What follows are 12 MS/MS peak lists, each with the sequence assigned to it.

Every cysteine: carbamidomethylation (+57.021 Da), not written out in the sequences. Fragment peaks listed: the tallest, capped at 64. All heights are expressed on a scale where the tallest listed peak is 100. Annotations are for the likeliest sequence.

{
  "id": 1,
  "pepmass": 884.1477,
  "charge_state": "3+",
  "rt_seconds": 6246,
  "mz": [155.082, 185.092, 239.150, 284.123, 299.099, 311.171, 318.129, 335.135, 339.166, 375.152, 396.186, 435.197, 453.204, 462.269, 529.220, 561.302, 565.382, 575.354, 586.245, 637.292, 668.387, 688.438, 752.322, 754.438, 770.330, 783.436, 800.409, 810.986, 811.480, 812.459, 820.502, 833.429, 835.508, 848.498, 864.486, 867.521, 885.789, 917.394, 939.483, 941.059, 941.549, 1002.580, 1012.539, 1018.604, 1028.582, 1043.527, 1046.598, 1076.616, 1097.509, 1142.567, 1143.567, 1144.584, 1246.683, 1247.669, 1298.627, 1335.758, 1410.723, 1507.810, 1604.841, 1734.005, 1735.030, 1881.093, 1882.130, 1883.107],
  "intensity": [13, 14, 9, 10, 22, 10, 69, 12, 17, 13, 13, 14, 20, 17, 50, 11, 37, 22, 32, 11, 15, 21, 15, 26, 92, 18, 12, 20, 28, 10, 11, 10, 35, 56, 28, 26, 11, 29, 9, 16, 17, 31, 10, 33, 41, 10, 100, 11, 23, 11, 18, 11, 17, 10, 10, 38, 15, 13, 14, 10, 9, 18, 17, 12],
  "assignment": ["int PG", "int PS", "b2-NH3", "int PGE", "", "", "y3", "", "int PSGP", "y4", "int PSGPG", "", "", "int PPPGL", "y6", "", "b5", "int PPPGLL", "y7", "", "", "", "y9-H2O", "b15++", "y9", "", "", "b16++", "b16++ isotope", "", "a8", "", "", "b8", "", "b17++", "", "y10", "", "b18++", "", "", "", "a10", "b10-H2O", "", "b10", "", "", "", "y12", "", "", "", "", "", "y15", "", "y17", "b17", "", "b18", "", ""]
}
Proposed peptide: VRPVLPGEPTPPPGLLLFPSGPGGPSD
Estimated confidence: strong, 90%
Bonds covered: 12 of 26
Organism: Homo sapiens

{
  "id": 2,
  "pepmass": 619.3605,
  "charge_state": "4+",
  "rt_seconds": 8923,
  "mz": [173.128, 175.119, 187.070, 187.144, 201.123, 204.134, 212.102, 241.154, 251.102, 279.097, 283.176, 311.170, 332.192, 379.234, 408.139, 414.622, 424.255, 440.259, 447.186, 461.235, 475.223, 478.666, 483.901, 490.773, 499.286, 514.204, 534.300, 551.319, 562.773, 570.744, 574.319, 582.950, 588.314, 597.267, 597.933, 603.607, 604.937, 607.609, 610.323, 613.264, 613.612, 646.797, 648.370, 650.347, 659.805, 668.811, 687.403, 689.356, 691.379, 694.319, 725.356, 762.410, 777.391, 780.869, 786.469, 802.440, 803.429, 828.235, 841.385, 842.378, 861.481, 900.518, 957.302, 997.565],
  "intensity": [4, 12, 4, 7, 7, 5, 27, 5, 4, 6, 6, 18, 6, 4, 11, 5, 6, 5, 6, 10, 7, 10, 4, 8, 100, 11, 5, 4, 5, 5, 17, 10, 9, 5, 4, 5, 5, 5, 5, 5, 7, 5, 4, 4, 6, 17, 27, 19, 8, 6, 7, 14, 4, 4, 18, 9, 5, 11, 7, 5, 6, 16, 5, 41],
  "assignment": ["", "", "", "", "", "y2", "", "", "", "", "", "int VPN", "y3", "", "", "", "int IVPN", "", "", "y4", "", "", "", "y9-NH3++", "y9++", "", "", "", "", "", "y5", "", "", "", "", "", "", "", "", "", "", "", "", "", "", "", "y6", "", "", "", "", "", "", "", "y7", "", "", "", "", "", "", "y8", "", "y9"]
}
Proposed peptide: (carb)-MFKLVAQLYKIVPNVLLEQGK
Estimated confidence: strong, 90%
Bonds covered: 8 of 20
Organism: Homo sapiens

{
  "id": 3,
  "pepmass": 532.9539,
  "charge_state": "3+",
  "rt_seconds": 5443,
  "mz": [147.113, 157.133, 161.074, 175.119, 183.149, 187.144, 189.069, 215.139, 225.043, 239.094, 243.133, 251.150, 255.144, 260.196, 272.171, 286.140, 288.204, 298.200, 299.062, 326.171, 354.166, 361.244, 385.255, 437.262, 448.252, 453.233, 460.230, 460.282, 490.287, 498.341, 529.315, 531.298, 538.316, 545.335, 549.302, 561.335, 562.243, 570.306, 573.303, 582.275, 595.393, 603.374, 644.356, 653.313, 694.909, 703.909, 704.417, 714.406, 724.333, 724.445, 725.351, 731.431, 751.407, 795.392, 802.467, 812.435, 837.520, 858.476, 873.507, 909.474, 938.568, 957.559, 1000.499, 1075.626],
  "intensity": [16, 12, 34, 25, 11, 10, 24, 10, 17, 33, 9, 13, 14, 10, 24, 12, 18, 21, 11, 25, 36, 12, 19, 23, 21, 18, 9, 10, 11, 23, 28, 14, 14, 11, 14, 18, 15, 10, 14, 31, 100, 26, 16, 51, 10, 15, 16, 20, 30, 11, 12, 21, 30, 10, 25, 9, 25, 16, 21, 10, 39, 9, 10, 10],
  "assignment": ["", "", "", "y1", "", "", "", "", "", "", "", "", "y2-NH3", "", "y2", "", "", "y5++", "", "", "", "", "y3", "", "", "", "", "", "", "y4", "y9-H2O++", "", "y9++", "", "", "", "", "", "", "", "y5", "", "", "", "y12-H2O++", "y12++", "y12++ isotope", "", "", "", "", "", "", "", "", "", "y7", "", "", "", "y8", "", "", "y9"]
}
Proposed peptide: (carb)-M(ox)AFLHTLEPLIPR
Estimated confidence: strong, 90%
Bonds covered: 9 of 12
Organism: Homo sapiens

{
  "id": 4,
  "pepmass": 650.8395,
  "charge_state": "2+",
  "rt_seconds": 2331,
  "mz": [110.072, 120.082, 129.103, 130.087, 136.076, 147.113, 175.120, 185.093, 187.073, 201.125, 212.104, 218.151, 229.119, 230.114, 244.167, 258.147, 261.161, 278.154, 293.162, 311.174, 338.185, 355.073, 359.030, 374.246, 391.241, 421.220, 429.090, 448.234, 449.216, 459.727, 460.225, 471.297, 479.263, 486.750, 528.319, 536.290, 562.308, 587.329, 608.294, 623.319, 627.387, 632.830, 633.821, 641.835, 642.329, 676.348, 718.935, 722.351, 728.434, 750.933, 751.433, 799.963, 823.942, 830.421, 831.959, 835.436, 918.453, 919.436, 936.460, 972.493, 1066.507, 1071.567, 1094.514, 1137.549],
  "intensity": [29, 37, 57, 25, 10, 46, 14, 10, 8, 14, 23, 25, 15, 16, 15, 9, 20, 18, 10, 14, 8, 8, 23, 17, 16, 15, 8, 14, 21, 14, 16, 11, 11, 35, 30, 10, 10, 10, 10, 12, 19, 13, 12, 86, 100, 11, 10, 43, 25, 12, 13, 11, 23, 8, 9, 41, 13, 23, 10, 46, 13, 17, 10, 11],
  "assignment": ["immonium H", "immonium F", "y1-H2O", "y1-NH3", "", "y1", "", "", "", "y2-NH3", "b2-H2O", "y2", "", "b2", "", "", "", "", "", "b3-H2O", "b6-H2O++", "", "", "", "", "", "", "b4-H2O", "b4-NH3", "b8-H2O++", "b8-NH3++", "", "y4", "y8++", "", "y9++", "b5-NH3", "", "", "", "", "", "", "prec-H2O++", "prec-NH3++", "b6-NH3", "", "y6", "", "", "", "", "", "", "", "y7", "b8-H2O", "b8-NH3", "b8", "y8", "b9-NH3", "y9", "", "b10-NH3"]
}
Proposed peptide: QTVHINENFAK
Estimated confidence: very strong, 99%
Bonds covered: 8 of 10
Organism: Homo sapiens

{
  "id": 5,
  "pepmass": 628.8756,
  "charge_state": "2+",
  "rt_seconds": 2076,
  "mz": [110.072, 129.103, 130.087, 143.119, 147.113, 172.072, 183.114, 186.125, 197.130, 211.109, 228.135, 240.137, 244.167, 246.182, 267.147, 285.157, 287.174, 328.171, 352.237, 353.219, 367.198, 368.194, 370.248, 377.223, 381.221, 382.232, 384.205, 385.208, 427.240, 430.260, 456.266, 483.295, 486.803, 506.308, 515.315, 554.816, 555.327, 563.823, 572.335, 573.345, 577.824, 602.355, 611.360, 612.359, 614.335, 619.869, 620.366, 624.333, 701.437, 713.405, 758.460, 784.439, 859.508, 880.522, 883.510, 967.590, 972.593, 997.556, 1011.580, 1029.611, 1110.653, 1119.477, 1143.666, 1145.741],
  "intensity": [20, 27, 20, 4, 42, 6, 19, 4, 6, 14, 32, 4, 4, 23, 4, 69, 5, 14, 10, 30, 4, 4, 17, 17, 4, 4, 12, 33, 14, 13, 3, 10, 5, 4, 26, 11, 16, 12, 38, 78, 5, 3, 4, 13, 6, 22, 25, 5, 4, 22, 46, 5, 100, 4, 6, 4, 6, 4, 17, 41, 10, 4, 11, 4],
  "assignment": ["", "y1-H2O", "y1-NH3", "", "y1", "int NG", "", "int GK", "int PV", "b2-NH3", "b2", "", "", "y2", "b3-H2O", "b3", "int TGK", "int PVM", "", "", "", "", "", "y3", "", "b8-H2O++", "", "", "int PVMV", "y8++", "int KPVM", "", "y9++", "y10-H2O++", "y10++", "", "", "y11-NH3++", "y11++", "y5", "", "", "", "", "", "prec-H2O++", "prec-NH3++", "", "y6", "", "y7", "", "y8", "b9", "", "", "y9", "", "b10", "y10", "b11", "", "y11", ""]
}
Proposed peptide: LNGLTGKPVMVK
Estimated confidence: very strong, 99%
Bonds covered: 10 of 11
Organism: Homo sapiens

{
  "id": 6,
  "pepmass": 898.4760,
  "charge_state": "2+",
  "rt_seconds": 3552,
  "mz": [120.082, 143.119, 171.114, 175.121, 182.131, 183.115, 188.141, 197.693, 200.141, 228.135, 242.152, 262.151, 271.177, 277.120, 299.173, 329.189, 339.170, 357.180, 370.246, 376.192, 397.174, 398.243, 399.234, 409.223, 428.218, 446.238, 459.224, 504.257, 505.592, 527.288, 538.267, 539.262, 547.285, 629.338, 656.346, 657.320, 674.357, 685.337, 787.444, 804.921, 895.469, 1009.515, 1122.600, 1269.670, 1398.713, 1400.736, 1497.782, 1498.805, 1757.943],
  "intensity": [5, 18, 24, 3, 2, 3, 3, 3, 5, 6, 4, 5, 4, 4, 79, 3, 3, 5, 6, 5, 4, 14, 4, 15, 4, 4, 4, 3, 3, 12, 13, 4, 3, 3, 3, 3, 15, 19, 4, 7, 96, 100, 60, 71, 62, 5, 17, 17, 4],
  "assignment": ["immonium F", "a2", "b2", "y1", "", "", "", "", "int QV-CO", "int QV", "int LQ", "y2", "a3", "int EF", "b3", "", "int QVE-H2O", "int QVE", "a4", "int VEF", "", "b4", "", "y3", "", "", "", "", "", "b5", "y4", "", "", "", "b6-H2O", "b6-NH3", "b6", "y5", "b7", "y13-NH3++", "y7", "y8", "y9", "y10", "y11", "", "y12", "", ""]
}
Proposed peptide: GLQVEFINPIFEFSR
Estimated confidence: very strong, 99%
Bonds covered: 12 of 14

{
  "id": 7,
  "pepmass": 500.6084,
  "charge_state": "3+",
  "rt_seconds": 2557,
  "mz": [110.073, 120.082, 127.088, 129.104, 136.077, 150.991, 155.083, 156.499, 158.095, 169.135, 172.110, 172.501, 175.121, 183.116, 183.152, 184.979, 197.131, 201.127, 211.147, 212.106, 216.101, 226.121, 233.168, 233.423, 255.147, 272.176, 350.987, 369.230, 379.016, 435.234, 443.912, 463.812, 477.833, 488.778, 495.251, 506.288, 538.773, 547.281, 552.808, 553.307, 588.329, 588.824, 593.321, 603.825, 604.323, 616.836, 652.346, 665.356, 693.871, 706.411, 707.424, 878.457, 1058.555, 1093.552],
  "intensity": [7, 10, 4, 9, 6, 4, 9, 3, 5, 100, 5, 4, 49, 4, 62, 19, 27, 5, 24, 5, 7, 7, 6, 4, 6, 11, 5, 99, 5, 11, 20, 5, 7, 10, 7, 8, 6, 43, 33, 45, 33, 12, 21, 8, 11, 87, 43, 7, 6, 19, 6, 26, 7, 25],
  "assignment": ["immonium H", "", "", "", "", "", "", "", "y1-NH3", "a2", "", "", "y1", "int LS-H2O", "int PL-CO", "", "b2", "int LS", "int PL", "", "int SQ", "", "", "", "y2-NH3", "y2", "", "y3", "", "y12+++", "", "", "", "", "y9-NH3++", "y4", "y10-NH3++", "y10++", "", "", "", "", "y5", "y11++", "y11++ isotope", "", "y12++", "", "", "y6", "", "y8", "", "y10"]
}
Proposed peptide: PVPLSQGDLSHPPR
Estimated confidence: very strong, 99%
Bonds covered: 10 of 13
Organism: Homo sapiens

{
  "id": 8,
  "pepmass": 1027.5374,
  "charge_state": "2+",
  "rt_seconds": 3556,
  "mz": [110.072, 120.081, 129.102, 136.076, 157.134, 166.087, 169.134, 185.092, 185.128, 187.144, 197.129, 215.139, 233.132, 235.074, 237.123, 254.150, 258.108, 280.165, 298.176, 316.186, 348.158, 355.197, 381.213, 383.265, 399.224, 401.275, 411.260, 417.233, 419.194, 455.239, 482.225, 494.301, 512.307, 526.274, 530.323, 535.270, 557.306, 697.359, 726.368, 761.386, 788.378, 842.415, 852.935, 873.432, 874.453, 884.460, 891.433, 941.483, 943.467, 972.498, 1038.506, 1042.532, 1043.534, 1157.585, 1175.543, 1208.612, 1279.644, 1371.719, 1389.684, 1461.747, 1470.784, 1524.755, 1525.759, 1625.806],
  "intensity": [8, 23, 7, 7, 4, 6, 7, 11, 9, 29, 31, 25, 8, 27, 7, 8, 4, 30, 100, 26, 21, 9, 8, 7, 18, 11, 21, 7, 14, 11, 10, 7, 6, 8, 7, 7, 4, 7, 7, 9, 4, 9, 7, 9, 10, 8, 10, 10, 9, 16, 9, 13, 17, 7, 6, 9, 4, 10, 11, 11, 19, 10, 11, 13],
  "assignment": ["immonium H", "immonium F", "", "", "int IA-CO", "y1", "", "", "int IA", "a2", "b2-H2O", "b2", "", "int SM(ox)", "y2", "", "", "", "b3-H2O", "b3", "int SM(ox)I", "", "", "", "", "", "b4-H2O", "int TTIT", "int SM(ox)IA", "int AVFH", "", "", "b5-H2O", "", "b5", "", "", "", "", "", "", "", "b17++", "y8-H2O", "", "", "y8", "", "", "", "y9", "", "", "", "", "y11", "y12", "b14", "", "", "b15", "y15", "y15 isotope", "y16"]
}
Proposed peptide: ITTITGSTAAVFHAVSM(ox)IAF
Estimated confidence: very strong, 99%
Bonds covered: 13 of 19
Organism: Homo sapiens

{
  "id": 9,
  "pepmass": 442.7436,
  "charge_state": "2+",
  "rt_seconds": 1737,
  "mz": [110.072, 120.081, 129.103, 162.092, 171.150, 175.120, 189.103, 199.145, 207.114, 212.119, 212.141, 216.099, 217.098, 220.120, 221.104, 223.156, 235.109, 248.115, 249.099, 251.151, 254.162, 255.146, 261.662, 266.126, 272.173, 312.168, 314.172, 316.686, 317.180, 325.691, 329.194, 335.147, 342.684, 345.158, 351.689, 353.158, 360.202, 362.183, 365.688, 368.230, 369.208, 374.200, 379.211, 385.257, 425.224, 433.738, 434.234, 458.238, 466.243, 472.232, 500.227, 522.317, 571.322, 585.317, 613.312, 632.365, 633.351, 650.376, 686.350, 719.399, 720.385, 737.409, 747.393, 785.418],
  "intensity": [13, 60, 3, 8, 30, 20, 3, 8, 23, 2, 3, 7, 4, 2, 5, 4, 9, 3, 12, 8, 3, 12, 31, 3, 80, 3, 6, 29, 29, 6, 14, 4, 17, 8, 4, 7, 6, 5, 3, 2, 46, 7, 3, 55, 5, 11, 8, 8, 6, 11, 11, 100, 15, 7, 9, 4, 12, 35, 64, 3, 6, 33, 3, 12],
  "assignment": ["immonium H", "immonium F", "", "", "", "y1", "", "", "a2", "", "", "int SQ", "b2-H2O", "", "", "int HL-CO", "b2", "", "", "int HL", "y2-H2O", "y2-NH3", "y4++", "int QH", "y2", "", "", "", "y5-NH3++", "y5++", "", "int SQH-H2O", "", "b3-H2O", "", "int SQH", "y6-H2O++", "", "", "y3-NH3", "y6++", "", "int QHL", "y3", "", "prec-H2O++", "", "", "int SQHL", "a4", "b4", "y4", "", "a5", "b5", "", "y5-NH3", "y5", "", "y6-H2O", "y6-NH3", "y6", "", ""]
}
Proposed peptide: FSQHLPR
Estimated confidence: very strong, 99%
Bonds covered: 6 of 6
Organism: Homo sapiens

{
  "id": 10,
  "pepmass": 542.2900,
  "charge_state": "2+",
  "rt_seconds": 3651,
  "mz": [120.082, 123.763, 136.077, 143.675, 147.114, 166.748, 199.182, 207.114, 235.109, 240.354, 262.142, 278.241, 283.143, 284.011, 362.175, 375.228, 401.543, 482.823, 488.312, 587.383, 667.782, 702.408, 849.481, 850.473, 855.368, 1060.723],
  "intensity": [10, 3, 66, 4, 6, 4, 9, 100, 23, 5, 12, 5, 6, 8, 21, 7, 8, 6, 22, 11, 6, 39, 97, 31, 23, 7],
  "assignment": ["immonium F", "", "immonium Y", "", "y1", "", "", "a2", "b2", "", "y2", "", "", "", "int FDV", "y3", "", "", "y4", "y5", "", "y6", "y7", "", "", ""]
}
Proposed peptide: AYFDVLLDK
Estimated confidence: strong, 90%
Bonds covered: 7 of 8
Organism: Homo sapiens

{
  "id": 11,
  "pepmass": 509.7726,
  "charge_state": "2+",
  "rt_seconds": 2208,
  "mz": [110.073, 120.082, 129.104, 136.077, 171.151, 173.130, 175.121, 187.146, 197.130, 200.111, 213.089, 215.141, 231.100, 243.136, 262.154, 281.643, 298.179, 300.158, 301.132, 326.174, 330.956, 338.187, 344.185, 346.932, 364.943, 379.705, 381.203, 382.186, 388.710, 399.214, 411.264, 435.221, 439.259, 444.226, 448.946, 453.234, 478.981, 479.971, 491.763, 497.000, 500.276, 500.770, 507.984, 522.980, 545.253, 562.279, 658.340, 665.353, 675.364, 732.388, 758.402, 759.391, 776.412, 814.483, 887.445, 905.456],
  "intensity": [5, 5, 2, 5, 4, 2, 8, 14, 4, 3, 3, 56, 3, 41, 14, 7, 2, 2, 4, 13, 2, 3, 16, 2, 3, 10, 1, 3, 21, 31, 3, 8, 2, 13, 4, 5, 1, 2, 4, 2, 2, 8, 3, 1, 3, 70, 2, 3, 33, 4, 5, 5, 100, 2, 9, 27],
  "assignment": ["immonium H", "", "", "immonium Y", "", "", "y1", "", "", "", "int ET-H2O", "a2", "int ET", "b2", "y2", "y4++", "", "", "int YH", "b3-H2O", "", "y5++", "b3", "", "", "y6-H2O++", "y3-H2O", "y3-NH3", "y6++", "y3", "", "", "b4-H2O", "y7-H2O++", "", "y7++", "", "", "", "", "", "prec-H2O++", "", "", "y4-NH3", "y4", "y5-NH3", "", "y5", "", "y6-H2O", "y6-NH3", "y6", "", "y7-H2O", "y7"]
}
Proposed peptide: LETLYHSR
Estimated confidence: very strong, 99%
Bonds covered: 7 of 7
Organism: Homo sapiens

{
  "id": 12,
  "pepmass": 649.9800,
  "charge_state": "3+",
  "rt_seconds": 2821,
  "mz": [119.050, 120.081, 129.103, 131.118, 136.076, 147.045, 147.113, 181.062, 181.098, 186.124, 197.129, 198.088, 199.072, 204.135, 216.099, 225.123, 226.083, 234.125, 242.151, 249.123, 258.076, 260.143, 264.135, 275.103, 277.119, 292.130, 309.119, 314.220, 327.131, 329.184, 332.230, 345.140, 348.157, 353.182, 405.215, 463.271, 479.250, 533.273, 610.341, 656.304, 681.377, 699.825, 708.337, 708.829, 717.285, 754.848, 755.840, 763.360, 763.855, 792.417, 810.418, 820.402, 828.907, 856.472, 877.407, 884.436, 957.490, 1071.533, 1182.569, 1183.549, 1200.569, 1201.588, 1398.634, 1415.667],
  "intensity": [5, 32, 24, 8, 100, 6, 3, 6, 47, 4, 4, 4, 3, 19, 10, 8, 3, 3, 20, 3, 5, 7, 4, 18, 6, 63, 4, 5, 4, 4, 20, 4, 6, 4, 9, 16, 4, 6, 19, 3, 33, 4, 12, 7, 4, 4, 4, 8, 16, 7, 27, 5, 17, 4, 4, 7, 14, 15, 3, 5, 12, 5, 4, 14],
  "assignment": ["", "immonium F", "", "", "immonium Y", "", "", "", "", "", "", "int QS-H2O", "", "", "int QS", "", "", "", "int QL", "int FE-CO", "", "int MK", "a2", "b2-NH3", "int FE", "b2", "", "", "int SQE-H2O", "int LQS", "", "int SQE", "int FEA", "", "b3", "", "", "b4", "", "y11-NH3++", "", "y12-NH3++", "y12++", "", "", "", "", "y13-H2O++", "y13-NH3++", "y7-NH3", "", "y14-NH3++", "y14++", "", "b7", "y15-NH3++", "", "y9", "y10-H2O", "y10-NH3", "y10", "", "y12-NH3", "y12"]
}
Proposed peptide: YQLQSQEN(deam)FEAFMKAI
Estimated confidence: strong, 90%
Bonds covered: 5 of 15
Organism: Homo sapiens

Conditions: In terms of species, the sample is from Homo sapiens. Fragmentation was carried out by HCD.